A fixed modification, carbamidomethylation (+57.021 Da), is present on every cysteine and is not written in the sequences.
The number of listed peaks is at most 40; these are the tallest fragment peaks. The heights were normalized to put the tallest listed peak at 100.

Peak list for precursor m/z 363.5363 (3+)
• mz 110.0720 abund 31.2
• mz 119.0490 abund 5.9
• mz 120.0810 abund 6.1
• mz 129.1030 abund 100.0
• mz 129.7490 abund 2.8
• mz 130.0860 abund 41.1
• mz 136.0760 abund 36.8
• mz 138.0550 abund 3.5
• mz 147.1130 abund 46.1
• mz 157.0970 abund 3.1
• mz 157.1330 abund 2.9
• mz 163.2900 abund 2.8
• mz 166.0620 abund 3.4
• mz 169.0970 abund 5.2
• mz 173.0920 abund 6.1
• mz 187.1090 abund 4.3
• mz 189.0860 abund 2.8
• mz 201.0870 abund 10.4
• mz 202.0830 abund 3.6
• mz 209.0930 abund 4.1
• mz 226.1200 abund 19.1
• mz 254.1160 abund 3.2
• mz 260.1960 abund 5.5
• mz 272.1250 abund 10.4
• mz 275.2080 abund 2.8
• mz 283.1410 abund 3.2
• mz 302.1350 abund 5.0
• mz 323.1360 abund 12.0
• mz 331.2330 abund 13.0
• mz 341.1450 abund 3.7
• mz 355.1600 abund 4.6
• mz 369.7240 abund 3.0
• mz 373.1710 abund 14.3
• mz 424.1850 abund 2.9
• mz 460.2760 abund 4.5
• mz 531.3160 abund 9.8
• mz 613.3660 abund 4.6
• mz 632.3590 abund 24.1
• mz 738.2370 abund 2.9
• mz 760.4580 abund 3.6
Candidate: VNDKTAEALK (prob. 99%)
Modified residues: none | Calculated mass: 1087.5873 Da | Precursor error: -0.2 ppm | Share of listed intensity explained: 59% | Bonds covered: 7 of 9 | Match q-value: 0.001
Peak labels:
129.10	y1-H2O
130.09	y1-NH3
147.11	y1
260.20	y2
272.13	int(AEA)
302.14	int(TAE)
331.23	y3
373.17	int(TAEA)
460.28	y4
531.32	y5
632.36	y6
760.46	y7

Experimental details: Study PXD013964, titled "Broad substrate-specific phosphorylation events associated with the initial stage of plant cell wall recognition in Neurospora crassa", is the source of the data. Sample organism: Neurospora crassa. Experimental condition: strain: FGSC 2489; genotype: wild type; medium: Vogel's salts, pre-grown on 2% sucrose; treatment: D-galacturonic acid + L-rhamnose; dose: 1 mM each; time: 2 minute. The proteins had been digested by trypsin. Which instrument? Q Exactive.